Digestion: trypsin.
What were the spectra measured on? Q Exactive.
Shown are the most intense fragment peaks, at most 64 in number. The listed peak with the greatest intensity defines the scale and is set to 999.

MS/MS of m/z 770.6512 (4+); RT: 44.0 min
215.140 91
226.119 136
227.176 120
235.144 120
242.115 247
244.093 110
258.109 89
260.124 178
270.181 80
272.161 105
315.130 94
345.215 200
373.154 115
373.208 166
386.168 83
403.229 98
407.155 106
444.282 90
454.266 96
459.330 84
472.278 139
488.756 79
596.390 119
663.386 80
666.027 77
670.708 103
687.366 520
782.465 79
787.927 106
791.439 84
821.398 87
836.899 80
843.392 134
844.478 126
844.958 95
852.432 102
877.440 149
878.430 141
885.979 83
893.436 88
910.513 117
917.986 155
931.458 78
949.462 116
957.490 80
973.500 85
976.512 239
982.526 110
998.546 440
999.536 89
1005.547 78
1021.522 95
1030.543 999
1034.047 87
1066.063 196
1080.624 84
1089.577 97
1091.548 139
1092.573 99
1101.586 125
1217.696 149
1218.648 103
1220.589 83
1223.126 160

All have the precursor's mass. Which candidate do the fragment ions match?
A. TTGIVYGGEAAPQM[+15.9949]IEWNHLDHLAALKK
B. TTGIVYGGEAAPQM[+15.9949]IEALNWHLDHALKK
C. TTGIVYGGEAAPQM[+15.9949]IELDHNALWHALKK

The answer is C.

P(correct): 99%
Peak annotations: internal PQ at 226.119, b3-H2O+ at 242.115, internal GGE at 244.093, internal GEA at 258.109, b3+ at 260.124, internal GIV at 270.181, internal TGI at 272.161, internal GGEA at 315.130, a4+ at 345.215, internal PQM[+15.9949] at 373.154, b4+ at 373.208, internal YGGE at 407.155, a5+ at 444.282, b5-H2O+ at 454.266, y4+ at 459.330, b5+ at 472.278, y5+ at 596.390, y17+++ at 687.366, y6+ at 782.465, y13++ at 787.927, y14++ at 844.478, b9+ at 878.430, y15++ at 917.986, b10-H2O+ at 931.458, b10+ at 949.462, y16-NH3++ at 973.500, y17-CH4SO++ at 998.546, y17++ at 1030.543, y18++ at 1066.063, y9+ at 1080.624, y19-H2O++ at 1092.573, y19++ at 1101.586, y10+ at 1217.696, y22++ at 1223.126